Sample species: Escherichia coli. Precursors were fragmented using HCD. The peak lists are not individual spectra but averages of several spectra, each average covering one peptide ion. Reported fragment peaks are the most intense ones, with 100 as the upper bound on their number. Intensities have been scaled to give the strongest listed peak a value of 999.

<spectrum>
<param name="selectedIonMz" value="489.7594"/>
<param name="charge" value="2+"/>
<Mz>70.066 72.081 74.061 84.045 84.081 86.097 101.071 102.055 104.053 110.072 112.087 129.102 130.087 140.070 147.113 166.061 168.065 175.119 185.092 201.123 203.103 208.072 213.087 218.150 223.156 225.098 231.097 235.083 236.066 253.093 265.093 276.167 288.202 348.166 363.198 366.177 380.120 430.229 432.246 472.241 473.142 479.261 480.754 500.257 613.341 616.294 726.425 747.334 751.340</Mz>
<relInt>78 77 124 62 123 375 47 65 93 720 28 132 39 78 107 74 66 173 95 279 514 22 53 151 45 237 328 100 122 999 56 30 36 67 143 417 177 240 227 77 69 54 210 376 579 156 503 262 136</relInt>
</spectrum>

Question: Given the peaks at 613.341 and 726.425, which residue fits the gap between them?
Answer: The observed gap, 113.084, agrees with the residue mass of leucine or isoleucine (L/I), 113.084.

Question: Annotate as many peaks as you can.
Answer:
175.12: y1+
276.17: y2+
363.20: y3+
500.26: y4+
613.34: y5+
726.43: y6+
432.25: y7++
253.09: b2+
366.18: b3+
479.26: b4+
235.08: b2-H2O+
348.17: b3-H2O+
225.10: a2+
480.75: prec-H2O++
74.06: T immonium
86.10: L/I immonium
110.07: H immonium
112.09: R-NH3 immonium

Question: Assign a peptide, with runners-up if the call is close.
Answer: DHLLHSTR
ID confidence: 99%
Other possibilities: none found